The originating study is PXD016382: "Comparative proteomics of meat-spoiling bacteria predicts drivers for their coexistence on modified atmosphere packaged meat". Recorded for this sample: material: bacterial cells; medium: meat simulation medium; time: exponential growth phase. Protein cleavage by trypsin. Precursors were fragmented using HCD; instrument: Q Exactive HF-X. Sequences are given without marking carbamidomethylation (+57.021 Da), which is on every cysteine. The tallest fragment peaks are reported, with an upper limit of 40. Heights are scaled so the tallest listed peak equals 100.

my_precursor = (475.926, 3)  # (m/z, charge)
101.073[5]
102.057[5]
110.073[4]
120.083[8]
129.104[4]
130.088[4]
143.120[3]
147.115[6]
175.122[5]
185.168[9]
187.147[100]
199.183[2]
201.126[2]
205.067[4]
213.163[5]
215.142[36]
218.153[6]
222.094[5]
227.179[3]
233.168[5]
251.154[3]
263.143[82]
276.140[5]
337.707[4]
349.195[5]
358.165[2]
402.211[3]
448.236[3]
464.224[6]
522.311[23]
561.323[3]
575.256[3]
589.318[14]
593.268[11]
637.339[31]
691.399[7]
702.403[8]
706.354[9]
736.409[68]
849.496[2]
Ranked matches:
  ENIHIILEDMAK 99%
PTMs: none; Chemical formula: C62H104N16O20S; Calculated mass: 1424.7334 Da; Share of listed intensity explained: 17%; Protein: Tautomerase (ywhB, A0A1D2KNE5); Organism: Brochothrix thermosphacta; Precursor neutral mass: 1424.756 Da
Annotation: 102.057 -> a1 | 110.073 -> H immonium | 129.104 -> y1-H2O | 130.088 -> y1-NH3 | 147.115 -> y1 | 201.126 -> y2-NH3 | 218.153 -> y2 | 349.195 -> y3 | 464.224 -> y4 | 575.256 -> y5-H2O | 589.318 -> b5-H2O | 593.268 -> y5 | 702.403 -> b6-H2O | 706.354 -> y6